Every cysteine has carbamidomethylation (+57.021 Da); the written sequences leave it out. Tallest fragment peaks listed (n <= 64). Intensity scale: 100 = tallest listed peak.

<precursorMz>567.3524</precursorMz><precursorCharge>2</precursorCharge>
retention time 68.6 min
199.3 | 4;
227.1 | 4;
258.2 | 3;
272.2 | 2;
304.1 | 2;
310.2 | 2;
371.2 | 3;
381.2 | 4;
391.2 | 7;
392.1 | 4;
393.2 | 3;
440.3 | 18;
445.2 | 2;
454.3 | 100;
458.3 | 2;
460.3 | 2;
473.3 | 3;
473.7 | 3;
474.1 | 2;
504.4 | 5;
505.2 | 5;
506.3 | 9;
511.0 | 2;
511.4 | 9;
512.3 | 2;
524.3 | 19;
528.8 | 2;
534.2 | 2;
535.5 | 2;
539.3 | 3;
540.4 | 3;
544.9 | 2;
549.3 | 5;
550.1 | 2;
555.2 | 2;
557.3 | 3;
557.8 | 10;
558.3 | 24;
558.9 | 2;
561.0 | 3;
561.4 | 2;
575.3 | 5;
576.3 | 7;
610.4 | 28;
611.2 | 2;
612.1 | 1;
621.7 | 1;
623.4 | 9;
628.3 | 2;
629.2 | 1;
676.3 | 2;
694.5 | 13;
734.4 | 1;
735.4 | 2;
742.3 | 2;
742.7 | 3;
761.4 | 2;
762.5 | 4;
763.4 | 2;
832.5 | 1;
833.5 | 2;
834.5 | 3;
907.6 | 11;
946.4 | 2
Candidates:
* LLPTVVAPAPR (0.99)
Modified residues: none | Chemical formula: C53H92N14O13 | Error: -5.8 ppm | Share of listed intensity explained: 65% | Bond coverage: 6 of 10 | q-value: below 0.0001 | From protein: J domain-containing protein (AB1Y20_010613, A0AB34IRW8) | Protein positions: 349-359 | Precursor neutral mass: 1132.690 Da | Stretches of unproven order: P3-V5, P8-A9, P10-R11
Peak annotations:
272.2  y2
440.3  y4
511.4  y5
610.4  y6
907.6  y9
454.3  y9²⁺
511.0  y10²⁺
227.1  b2
524.3  b5
623.4  b6
694.5  b7
506.3  b5-H2O
199.3  a2
558.3  precursor-H2O²⁺
512.3  y5 iso1
611.2  y6 iso1

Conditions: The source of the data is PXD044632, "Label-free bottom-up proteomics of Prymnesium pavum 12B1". Sample origin: Prymnesium parvum. Experimental condition: strain: 12B1; material: lyophilized cell pellet; extract: tryptic peptides (urea/SDS lysate). Proteolysis: trypsin. Spectra were acquired by CID fragmentation; the instrument was Orbitrap Fusion. MS2 resolution: low (0.5 m/z tolerance).